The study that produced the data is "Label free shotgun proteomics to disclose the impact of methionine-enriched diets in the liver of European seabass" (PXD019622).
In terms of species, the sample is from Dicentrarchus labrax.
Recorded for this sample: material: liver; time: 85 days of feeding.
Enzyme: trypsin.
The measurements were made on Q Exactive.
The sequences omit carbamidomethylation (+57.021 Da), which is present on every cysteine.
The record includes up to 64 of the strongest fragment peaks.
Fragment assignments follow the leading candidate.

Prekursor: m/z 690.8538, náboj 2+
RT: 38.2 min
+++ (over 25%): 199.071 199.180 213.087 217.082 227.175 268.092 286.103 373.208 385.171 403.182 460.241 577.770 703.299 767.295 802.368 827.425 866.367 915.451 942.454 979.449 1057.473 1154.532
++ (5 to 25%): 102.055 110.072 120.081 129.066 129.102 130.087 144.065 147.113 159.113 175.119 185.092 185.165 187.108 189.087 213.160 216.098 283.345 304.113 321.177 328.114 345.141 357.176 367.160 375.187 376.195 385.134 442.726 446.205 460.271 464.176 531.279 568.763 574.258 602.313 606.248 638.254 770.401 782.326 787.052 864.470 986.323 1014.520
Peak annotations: immonium E at 102.055, y1-H2O at 129.102, y1-NH3 at 130.087, y1 at 147.113, a2 at 199.180, b2 at 227.175, int. PDD at 328.114, y3 at 373.208, int. PDDG at 385.134, int. ASPE at 385.171, y4 at 460.241, y5 at 531.279, y12-H2O^2+ at 568.763, y12^2+ at 577.770, y6 at 602.313, y8 at 770.401, y9 at 827.425, y10 at 942.454, y11 at 1057.473, y12 at 1154.532
First choice: IIPDDGPAAASPEK (prob. 0.99)
PTMs: none; Calculated monoisotopic mass: 1379.6933 Da; Cleavages seen: 10 of 13; From protein: 2-oxoglutarate dehydrogenase complex component E1 (OGDH, A0A8P4FZA4); Residues: 905-918; Species: Dicentrarchus labrax; Measured neutral mass: 1379.693 Da